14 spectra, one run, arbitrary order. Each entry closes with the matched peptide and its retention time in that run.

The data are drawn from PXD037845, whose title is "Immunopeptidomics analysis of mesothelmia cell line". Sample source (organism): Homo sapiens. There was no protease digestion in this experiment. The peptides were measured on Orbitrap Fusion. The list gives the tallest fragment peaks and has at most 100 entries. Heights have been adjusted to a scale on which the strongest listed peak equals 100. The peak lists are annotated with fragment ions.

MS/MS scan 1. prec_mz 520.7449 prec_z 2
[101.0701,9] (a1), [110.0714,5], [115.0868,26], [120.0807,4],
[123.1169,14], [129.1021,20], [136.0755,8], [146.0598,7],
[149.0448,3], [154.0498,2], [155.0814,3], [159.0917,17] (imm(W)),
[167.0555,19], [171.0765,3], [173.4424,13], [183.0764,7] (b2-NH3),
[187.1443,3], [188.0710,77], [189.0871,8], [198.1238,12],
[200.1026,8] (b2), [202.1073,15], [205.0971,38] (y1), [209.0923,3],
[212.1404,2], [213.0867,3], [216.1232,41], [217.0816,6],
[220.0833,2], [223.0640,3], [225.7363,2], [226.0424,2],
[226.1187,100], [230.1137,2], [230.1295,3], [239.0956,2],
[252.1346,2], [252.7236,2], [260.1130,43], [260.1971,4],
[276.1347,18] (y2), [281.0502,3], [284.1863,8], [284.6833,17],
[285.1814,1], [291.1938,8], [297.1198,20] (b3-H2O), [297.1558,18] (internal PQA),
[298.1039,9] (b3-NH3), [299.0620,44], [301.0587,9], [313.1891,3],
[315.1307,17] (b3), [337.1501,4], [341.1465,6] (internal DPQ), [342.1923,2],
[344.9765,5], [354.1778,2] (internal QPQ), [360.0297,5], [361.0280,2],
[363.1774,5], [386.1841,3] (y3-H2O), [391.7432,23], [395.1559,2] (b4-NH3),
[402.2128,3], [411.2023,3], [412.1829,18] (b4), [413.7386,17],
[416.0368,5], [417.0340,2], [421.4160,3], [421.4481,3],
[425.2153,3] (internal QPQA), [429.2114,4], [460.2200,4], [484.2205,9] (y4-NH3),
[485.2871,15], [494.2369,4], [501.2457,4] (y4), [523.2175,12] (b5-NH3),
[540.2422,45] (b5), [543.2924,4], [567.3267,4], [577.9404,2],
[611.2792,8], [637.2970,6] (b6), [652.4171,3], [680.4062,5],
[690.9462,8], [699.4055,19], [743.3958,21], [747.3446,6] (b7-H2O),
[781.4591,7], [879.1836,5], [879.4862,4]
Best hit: QADPQPQAW
Estimated confidence: 99%
RT (min): 48.5

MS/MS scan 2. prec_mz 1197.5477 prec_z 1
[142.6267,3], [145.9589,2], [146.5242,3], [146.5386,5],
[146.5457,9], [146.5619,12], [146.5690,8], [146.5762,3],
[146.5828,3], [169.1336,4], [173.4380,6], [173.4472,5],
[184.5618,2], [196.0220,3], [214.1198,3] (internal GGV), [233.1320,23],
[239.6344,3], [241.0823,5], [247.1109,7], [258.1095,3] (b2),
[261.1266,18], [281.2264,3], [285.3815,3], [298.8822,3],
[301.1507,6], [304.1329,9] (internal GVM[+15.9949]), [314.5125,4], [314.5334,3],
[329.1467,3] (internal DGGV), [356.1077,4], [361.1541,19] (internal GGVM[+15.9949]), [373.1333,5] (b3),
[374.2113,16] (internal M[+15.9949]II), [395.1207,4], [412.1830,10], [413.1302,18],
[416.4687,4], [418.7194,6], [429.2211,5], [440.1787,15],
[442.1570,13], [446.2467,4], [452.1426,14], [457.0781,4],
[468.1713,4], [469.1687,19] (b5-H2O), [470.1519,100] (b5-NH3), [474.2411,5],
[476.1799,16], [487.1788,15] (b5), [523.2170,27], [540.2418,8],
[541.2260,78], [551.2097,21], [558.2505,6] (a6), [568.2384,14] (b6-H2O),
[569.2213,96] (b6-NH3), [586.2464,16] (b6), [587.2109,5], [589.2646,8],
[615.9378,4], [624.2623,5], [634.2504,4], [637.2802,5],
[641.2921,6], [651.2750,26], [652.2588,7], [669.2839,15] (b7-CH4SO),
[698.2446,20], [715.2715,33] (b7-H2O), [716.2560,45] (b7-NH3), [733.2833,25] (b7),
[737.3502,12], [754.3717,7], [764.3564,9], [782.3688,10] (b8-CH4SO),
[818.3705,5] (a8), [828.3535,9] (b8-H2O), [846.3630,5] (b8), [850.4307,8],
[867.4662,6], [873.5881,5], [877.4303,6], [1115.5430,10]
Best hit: QEDGGVM[+15.9949]IIGY
Estimated confidence: 99%
RT (min): 71.1

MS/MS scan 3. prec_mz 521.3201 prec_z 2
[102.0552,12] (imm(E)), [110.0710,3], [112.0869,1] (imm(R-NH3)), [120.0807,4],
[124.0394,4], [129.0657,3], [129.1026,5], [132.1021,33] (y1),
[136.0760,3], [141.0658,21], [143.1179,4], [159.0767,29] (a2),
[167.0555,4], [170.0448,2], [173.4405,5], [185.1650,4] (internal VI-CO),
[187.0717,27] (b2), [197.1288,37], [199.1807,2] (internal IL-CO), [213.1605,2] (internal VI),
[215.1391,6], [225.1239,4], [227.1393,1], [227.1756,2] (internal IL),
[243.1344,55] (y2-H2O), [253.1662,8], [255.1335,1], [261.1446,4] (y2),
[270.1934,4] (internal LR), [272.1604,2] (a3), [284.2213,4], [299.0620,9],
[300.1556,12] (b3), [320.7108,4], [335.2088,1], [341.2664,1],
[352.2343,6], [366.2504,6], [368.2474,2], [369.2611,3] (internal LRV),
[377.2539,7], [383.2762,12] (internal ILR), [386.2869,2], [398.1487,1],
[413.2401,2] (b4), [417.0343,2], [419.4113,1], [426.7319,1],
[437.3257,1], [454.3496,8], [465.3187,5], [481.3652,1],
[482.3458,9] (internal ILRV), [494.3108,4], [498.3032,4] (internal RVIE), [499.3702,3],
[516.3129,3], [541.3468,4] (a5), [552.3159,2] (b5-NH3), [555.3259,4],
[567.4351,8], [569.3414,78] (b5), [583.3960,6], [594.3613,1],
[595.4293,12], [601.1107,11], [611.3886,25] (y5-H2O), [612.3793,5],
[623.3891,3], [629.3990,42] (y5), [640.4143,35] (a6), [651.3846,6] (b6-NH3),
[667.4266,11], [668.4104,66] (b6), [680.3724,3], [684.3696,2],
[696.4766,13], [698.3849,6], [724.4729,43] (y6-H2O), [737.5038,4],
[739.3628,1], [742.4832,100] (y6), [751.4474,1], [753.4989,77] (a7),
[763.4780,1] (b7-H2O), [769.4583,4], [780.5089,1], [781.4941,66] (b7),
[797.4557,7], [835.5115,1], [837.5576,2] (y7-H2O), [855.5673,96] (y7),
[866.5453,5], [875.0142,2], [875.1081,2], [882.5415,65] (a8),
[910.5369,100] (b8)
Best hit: GEILRVIEI
Estimated confidence: 99%
RT (min): 94.0

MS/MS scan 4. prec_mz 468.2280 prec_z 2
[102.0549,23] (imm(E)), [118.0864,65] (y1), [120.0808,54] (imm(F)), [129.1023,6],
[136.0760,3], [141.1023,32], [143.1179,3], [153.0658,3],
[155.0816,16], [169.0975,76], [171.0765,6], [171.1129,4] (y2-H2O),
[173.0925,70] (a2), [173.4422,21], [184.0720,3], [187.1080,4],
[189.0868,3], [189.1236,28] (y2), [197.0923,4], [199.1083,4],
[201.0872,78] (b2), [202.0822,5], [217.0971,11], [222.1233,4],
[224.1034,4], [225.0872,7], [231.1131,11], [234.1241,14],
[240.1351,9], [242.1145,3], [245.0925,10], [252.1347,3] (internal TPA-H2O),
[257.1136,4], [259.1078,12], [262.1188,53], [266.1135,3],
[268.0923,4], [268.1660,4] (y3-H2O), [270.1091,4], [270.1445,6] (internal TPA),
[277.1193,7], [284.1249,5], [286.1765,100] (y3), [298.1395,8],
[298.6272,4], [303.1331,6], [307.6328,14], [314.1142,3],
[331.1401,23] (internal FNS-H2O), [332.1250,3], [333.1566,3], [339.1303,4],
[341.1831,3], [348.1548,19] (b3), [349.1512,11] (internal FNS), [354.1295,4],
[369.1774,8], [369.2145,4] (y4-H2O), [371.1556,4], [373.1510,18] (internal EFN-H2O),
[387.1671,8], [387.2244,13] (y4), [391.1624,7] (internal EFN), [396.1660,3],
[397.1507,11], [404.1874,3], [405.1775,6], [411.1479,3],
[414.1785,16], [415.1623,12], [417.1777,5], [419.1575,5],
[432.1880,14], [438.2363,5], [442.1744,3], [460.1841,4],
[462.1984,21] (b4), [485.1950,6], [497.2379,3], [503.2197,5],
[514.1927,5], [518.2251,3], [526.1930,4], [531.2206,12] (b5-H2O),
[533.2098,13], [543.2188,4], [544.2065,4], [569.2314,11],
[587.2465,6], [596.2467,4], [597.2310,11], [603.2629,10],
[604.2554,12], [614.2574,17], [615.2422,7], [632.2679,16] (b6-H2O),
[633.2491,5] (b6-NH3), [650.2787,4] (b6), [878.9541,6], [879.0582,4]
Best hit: AEFNSTPAV
Estimated confidence: 99%
RT (min): 48.4

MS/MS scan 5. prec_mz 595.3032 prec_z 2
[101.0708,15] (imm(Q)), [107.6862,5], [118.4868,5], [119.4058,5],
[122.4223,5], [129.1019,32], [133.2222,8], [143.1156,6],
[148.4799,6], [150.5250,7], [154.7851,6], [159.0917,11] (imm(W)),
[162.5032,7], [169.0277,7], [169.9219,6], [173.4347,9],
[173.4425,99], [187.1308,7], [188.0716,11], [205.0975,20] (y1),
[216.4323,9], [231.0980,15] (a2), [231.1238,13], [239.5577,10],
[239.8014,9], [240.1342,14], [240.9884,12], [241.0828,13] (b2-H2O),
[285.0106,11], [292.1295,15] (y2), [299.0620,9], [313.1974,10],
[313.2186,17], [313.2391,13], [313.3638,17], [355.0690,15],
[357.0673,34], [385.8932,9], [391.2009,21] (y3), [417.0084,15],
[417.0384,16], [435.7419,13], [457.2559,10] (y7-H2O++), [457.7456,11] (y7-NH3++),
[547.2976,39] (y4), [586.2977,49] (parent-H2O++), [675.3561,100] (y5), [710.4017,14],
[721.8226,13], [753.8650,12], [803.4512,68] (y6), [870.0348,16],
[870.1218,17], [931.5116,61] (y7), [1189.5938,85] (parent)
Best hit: EEQKQRVSW
Estimated confidence: 99%
RT (min): 26.1

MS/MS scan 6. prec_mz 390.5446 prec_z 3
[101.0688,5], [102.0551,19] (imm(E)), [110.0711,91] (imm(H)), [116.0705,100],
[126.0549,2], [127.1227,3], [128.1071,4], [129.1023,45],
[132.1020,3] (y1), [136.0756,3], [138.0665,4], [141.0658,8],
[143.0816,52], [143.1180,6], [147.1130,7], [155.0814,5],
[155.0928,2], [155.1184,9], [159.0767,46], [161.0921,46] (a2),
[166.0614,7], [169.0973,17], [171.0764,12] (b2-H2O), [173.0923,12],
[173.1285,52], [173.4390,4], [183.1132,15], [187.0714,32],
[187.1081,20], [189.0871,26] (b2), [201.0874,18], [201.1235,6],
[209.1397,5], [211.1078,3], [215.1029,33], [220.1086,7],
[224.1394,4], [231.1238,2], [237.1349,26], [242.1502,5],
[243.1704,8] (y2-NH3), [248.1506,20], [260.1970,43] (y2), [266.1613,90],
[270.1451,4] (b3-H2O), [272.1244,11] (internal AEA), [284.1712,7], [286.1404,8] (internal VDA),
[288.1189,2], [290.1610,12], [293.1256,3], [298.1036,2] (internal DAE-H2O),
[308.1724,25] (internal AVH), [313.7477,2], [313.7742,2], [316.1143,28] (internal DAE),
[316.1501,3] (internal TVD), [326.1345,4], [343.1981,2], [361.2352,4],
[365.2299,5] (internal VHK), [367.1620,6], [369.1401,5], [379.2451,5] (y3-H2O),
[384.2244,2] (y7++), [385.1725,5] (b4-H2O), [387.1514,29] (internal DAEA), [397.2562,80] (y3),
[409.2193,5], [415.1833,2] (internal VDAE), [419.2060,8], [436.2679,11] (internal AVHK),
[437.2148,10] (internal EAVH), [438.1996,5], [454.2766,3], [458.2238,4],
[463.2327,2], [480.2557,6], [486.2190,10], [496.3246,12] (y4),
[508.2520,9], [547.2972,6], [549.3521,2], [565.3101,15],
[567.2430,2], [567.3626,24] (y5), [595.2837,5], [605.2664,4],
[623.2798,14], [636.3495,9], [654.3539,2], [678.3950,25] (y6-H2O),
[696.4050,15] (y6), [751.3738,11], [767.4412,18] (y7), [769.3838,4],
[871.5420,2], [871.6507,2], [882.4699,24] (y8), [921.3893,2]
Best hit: STVDAEAVHKL
Estimated confidence: 99%
RT (min): 30.1

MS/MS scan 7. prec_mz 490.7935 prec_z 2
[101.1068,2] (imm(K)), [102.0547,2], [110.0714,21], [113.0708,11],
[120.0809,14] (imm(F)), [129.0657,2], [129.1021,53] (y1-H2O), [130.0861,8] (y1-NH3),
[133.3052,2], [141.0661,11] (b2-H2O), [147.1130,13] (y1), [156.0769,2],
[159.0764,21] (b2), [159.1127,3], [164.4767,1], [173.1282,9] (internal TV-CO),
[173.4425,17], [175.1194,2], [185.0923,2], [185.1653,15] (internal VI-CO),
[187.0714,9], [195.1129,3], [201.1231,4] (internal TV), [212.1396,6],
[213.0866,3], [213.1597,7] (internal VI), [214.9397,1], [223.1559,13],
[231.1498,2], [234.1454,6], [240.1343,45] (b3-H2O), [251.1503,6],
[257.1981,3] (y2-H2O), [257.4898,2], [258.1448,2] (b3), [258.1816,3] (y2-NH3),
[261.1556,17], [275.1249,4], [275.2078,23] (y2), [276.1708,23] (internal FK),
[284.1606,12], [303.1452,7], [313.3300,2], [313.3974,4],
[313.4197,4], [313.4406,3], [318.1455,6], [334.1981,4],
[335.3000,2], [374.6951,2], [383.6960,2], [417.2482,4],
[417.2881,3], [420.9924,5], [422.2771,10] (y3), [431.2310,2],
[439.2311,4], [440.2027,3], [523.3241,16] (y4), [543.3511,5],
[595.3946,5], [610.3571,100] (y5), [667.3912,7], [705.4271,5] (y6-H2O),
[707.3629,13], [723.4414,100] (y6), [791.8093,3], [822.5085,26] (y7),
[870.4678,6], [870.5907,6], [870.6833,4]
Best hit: GTVISTFKK
Estimated confidence: 99%
RT (min): 26.8

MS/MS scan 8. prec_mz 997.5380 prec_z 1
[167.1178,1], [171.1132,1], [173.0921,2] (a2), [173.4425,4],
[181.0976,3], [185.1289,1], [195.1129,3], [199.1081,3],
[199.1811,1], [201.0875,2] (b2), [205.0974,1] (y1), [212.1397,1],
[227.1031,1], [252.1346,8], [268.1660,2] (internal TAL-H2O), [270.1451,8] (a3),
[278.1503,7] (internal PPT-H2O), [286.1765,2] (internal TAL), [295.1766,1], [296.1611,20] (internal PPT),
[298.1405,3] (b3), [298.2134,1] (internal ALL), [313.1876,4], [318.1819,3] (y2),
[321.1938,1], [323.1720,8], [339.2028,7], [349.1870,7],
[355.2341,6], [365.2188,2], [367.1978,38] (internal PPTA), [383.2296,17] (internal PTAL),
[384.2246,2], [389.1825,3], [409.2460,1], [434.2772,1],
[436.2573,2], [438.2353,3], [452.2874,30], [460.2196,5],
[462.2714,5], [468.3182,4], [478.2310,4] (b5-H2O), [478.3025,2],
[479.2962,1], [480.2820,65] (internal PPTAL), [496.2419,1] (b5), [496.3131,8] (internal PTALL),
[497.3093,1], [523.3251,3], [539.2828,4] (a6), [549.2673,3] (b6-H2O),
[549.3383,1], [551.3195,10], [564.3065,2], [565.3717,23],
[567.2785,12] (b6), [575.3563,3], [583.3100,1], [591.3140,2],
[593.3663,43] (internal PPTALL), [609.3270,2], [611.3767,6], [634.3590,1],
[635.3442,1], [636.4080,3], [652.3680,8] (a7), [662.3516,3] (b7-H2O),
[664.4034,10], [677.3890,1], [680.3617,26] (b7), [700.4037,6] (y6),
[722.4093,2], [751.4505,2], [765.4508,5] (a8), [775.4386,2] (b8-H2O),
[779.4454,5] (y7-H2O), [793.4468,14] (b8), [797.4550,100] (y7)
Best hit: AEPPTALLW
Estimated confidence: 99%
RT (min): 90.7

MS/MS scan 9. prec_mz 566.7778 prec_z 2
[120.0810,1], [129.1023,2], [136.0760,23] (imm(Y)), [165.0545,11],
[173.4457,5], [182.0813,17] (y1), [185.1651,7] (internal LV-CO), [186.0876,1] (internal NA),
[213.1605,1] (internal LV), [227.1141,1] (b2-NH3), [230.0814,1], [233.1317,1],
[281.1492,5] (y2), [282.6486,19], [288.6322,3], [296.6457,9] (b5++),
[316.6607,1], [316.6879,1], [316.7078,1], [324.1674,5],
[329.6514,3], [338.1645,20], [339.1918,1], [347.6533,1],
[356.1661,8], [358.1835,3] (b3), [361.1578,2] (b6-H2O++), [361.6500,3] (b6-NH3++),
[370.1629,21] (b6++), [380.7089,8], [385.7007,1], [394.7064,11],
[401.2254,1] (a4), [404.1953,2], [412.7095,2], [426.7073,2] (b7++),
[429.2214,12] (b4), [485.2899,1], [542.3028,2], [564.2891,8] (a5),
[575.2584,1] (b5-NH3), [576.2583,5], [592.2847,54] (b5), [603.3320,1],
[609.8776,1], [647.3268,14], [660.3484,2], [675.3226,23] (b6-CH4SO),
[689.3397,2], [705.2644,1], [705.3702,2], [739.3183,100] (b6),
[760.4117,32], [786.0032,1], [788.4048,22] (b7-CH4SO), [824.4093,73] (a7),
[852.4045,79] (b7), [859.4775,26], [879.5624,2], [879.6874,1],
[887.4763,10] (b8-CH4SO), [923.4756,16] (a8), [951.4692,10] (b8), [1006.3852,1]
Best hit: SRNAYM[+15.9949]LVY
Estimated confidence: 99%
RT (min): 49.7

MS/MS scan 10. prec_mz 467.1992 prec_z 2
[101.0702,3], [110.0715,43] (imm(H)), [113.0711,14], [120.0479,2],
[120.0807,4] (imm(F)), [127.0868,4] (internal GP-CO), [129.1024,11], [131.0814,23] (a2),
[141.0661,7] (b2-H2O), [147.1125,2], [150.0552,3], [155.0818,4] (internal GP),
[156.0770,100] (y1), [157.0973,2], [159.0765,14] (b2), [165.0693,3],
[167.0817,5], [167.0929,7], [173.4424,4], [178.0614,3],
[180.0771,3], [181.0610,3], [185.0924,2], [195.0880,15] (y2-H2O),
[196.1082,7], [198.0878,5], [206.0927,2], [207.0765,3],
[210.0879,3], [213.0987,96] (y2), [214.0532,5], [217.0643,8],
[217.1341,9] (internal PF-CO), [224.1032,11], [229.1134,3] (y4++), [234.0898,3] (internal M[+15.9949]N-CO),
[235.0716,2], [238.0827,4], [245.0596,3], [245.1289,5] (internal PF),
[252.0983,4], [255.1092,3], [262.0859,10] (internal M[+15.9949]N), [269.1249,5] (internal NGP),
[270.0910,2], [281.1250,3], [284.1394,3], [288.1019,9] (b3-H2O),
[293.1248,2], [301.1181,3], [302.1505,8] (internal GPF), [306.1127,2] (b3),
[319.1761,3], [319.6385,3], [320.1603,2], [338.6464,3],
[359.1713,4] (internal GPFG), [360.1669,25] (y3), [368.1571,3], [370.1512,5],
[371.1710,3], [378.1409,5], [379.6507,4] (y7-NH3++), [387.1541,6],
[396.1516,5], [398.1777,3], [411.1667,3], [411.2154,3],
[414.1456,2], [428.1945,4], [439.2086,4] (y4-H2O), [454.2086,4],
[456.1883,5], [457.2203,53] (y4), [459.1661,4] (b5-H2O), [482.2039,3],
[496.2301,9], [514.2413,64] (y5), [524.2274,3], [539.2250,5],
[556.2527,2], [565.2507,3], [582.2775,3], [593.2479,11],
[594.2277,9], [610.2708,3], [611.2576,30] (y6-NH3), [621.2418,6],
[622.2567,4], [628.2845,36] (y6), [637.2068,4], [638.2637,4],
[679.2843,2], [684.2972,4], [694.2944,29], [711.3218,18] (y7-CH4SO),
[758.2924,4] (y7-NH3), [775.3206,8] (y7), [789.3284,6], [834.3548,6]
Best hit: GTM[+15.9949]NGPFGH
Estimated confidence: 99%
RT (min): 26.8

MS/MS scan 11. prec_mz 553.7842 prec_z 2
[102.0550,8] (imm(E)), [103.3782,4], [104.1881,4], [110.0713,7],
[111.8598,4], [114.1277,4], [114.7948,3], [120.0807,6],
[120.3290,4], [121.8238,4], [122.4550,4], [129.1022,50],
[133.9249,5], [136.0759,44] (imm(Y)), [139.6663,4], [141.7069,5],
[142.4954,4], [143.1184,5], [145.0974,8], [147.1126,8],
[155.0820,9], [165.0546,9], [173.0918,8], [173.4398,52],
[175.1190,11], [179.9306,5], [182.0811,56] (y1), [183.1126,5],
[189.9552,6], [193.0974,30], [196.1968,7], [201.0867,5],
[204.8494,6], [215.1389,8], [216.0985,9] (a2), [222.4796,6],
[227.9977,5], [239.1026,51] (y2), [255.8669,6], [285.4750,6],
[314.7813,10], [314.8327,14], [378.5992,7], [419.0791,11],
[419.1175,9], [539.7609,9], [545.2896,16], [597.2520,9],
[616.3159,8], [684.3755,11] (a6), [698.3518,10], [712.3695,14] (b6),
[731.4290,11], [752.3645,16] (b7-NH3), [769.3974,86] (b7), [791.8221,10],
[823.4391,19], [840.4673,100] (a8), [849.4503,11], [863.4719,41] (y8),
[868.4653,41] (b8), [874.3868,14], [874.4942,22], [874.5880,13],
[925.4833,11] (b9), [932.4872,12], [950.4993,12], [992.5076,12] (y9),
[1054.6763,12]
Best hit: NEARQLGVGY
Estimated confidence: 99%
RT (min): 37.2

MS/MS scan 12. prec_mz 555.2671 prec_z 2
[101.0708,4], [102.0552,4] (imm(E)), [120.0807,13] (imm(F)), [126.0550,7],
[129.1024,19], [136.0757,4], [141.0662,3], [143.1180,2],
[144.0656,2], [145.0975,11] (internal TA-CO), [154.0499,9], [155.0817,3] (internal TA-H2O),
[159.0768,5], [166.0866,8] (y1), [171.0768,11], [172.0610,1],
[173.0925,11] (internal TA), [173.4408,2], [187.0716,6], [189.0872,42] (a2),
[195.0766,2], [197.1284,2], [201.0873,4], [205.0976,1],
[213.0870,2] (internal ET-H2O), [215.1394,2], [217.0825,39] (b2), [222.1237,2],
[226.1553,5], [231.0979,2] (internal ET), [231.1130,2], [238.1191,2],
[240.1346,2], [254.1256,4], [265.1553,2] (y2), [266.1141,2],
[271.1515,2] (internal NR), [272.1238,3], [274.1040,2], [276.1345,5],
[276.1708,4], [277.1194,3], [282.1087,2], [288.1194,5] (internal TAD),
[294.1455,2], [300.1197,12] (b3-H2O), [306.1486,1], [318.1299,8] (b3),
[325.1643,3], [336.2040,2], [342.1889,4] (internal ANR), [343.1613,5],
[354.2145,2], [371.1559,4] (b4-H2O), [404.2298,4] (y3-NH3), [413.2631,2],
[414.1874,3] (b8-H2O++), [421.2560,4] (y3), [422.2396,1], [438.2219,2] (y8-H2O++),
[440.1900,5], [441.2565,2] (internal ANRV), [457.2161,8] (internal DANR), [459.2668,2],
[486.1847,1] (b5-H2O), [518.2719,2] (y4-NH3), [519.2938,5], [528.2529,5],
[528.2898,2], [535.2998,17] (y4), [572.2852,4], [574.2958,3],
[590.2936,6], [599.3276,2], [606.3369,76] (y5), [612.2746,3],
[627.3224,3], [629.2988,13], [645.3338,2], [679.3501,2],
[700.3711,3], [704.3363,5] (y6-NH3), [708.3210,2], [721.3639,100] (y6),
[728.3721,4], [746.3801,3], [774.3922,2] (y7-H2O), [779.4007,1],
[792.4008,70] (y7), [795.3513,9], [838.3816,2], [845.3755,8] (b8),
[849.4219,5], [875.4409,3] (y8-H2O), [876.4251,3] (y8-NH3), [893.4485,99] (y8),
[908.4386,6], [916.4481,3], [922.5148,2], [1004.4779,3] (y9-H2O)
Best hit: SETADANRVF
Estimated confidence: 99%
Probable second peptide in the scan: GEFKQPKQF [z=2] - 187.0716 (b2), 294.1455 (y2), 422.2396 (y3), 519.2938 (y4), 590.2936 (b5), 922.5148 (y7)
RT (min): 35.0

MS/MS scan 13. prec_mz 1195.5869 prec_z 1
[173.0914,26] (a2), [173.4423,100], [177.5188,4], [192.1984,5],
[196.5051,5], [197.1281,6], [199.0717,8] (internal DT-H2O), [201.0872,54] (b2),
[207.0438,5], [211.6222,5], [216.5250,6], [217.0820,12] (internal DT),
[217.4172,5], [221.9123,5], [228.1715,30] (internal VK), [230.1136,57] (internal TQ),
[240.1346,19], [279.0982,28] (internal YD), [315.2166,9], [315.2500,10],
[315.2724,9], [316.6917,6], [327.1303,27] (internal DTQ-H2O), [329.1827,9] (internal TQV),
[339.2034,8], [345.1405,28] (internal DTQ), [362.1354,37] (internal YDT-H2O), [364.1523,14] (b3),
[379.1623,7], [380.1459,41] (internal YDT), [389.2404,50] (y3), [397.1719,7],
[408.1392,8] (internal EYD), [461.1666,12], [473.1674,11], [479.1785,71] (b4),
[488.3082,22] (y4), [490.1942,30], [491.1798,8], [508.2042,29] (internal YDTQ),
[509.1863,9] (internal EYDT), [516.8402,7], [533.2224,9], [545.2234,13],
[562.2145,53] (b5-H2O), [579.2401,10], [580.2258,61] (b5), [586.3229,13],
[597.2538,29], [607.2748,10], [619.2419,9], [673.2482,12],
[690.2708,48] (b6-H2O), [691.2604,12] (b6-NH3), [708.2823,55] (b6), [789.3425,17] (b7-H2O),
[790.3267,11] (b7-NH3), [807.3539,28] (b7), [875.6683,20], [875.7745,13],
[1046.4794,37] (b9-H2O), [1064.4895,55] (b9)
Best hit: AEYDTQVKEI
Estimated confidence: 99%
RT (min): 39.7

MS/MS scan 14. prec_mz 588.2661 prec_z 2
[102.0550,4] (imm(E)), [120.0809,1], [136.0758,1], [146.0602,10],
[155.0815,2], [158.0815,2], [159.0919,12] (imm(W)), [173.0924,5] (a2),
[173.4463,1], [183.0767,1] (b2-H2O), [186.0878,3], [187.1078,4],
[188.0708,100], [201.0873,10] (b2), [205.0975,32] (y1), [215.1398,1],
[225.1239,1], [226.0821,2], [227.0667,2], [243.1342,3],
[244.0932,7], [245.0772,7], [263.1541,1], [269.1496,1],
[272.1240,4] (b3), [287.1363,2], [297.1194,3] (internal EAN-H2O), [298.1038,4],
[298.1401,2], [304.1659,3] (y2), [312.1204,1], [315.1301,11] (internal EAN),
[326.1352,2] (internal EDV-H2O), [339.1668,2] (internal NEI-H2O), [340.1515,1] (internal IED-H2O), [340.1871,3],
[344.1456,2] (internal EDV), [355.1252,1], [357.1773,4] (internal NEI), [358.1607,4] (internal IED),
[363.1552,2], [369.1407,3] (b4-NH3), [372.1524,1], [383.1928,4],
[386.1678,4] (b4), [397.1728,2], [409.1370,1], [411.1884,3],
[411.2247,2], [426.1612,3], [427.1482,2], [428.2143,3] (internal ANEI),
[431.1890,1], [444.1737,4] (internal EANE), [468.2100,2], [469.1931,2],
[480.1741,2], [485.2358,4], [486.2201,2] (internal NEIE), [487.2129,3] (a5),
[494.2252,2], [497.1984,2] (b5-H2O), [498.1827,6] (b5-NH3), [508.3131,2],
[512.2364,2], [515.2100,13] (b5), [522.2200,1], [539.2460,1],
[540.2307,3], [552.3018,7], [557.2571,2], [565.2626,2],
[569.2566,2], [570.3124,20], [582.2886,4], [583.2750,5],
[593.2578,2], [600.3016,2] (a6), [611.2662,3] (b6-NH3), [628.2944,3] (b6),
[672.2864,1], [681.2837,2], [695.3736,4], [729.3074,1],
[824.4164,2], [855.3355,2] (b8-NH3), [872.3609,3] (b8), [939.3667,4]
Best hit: AEANEIEDVW
Estimated confidence: 99%
RT (min): 76.6